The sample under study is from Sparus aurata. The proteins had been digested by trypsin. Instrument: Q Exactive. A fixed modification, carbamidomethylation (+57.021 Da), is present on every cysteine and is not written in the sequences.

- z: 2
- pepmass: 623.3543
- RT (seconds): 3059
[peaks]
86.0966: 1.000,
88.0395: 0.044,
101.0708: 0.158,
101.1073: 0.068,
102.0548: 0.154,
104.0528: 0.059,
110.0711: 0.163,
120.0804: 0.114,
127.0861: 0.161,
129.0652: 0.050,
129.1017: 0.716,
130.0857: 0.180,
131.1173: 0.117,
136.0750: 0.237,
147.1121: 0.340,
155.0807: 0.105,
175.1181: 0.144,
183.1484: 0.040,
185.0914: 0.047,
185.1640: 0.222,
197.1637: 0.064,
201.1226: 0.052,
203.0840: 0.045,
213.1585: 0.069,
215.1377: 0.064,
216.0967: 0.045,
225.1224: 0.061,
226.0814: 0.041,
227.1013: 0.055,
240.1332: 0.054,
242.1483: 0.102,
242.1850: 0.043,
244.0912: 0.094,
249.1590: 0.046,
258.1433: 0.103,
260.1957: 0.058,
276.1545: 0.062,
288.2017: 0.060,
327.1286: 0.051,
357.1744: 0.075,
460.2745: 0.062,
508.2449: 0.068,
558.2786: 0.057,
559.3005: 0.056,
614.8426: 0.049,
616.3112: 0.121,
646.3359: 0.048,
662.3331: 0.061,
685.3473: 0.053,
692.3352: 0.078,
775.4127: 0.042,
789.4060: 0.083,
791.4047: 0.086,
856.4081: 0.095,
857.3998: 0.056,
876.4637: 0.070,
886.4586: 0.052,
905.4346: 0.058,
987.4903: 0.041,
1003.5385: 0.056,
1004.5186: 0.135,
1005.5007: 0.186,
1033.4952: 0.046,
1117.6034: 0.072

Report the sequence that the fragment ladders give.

Taking the precursor at m/z 623.3543 with its charge of 2+, we get a neutral mass of 1244.694 Da.

y ladder, read from the C-terminal end, beginning with water plus a proton (19.018):
y1 147.1121: +128.0943 = K
y2 276.1545: +129.0424 = E
y4 460.2745: +184.1200 = perhaps A + L/I (order unknown)
y6 662.3331: +202.0586 = perhaps A + M, or D + S (order unknown)
y7 775.4127: +113.0796 = L/I
y8 876.4637: +101.0510 = T
y9 1004.5186: +128.0549 = Q
y10 1117.6034: +113.0848 = L/I
From: last y ion; to: whole peptide (MH+); difference: 128.10 = K

From these steps alone: KLQTL[202.0586 Da][184.1200 Da]EK. Each L may be isoleucine.

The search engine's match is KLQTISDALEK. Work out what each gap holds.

SD weighs 202.059, for the gap of 202.0586.
AL weighs 184.121, for the gap of 184.1200.
Its calculated mass is 1244.698 Da, and the precursor gives 1244.694.

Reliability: 0.99
Peak identities: 86.0966 imm(L/I) | 88.0395 imm(D) | 101.0708 imm(Q) | 101.1073 a1 | 102.0548 imm(E) | 129.1017 y1-H2O | 130.0857 y1-NH3 | 147.1121 y1 | 242.1850 b2 | 258.1433 y2-H2O | 276.1545 y2 | 460.2745 y4 | 558.2786 y5-NH3 | 559.3005 y10^2 | 614.8426 precursor-NH3^2 | 662.3331 y6 | 775.4127 y7 | 876.4637 y8 | 987.4903 y9-NH3 | 1004.5186 y9 | 1117.6034 y10